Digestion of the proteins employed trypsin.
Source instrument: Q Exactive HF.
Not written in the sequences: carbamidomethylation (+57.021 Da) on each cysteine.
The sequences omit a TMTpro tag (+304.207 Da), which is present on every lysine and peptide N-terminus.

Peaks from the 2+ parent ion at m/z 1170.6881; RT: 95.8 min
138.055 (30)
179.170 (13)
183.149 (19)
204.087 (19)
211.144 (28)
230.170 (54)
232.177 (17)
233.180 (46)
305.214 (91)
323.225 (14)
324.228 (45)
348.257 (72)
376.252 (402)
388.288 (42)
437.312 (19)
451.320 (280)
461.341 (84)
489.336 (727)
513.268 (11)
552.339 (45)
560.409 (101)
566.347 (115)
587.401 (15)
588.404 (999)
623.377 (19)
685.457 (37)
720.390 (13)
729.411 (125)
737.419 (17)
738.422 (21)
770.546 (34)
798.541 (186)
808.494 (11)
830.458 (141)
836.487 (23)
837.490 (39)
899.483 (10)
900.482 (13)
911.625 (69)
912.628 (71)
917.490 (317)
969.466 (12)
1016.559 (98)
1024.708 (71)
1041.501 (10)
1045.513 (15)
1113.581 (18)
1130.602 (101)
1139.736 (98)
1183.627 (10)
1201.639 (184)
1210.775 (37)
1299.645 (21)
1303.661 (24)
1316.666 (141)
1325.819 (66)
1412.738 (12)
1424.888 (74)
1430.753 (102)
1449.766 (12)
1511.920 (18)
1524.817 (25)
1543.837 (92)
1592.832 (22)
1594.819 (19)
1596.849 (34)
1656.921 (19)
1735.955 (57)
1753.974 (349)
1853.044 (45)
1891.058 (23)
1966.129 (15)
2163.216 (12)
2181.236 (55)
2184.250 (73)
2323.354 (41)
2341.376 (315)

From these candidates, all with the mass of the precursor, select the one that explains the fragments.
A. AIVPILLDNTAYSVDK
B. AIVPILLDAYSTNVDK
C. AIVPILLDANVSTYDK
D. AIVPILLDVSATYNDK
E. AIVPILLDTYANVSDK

Choice C (AIVPILLDANVSTYDK).

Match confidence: 99%
Matched peaks:
451.320: y1
566.347: y2
729.411: y3
830.458: y4
917.490: y5
1016.559: y6
1130.602: y7
1201.639: y8
1316.666: y9
376.252: b1
489.336: b2
588.404: b3
685.457: b4
798.541: b5
911.625: b6
1024.708: b7
1139.736: b8
1210.775: b9
899.483: y5-H2O
1113.581: y7-NH3
1183.627: y8-H2O
1299.645: y9-NH3
1524.817: y11-H2O
1735.955: y13-NH3
348.257: a1
461.341: a2
560.409: a3
770.546: a5
183.149: int PI-CO
211.144: int PI
324.228: int PIL
437.312: int PILL
552.339: int PILLD
623.377: int PILLDA
305.214: cleaved tag
912.628: b6 iso1